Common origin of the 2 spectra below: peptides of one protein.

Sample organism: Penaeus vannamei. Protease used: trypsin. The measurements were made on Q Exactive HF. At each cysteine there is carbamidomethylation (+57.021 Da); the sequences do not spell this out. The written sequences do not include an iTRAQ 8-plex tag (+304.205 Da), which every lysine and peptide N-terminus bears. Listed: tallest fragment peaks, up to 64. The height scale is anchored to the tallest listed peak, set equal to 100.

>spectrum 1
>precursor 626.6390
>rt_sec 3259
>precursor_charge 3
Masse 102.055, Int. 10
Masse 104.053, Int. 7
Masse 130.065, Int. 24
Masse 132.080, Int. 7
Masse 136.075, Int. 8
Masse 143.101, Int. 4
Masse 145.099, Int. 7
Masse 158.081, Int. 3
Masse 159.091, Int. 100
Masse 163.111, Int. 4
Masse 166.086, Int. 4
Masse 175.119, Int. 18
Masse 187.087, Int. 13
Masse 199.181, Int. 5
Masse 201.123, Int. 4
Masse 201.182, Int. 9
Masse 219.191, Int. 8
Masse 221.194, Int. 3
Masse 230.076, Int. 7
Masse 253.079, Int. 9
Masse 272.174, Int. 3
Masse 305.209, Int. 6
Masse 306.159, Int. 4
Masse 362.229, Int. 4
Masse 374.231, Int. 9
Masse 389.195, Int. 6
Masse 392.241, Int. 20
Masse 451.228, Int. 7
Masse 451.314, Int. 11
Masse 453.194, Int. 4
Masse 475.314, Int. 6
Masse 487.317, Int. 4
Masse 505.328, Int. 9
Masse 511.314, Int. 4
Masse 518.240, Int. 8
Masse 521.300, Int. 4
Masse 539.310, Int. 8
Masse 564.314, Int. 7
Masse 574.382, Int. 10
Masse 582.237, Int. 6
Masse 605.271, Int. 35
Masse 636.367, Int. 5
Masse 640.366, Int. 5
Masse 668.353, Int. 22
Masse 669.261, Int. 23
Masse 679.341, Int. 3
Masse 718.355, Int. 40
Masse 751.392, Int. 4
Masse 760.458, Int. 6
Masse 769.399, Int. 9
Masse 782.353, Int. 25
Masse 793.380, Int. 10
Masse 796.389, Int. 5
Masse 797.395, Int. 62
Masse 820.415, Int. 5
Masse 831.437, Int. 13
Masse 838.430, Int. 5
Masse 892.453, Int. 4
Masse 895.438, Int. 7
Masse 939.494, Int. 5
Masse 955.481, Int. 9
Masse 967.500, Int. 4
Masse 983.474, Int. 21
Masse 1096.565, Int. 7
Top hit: SFEEWLLSEM[+15.9949]MR [high, 90%] / SFEEWLLSEMM[+15.9949]R [very low, 10%]
The site of the modification is ambiguous.
Interpreted peaks, taking the likeliest candidate:
102.055: Imm-E
104.053: Imm-M
159.091: Imm-W
175.119: y1
201.123: internal-LS
306.159: y2
389.195: y3-CH4SO
392.241: b1
453.194: y3
511.314: a2
518.240: y4-CH4SO
521.300: b2-H2O
539.310: b2
582.237: y4
605.271: y5-CH4SO
640.366: a3
668.353: b3
669.261: y5
718.355: y6-CH4SO
769.399: a4
782.353: y6
797.395: b4
831.437: y7-CH4SO
895.438: y7
955.481: a5
983.474: b5
1096.565: b6

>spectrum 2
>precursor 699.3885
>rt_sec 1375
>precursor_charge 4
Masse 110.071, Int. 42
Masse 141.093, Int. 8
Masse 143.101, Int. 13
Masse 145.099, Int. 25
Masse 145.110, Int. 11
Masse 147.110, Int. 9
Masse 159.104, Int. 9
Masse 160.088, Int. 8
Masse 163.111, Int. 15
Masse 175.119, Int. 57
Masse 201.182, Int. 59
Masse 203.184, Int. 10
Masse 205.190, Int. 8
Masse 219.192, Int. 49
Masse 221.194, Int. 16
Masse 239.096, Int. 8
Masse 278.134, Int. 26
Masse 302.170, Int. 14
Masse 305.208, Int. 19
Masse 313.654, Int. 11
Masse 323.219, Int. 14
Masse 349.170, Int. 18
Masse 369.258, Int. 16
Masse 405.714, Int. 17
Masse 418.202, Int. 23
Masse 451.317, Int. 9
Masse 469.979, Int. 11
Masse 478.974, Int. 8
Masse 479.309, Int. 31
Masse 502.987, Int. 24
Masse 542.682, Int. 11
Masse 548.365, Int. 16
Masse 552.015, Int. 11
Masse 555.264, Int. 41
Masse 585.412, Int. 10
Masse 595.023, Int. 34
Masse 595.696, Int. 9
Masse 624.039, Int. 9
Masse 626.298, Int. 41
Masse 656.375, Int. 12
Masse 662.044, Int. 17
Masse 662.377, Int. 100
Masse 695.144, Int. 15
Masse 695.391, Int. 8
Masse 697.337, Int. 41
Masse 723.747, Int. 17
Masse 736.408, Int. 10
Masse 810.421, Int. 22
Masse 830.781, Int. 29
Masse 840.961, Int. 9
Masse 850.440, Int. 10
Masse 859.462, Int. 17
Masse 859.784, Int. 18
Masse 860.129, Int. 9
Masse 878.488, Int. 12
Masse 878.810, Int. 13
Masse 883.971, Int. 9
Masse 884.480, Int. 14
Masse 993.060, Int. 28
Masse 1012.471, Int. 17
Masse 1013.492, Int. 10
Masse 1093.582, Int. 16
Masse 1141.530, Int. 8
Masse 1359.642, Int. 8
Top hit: KKHEAFESDLAAHQDR [very high, 99%]
Interpreted peaks:
110.071: Imm-H
175.119: y1
278.134: y4^2
313.654: y5^2
349.170: y6^2
369.258: b1^2
405.714: y7^2
418.202: y3
479.309: b4^3
502.987: b5^3
552.015: b6^3
555.264: y4
585.412: b2^2
595.023: b7^3
624.039: b8^3
626.298: y5
662.377: b9^3
697.337: y6
723.747: b11^3
810.421: y7
993.060: b9^2
1012.471: y9
1141.530: y10
1359.642: y12

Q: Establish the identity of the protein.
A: Putative alpha-actinin, sarcomeric isoform X2 (C7M84_004825, A0A423TJG5).

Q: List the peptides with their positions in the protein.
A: SFEEWLLSEMMR (256-267), KKHEAFESDLAAHQDR (314-329).

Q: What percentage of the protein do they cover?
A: They cover 3% of the protein, 28 of its 1081 residues.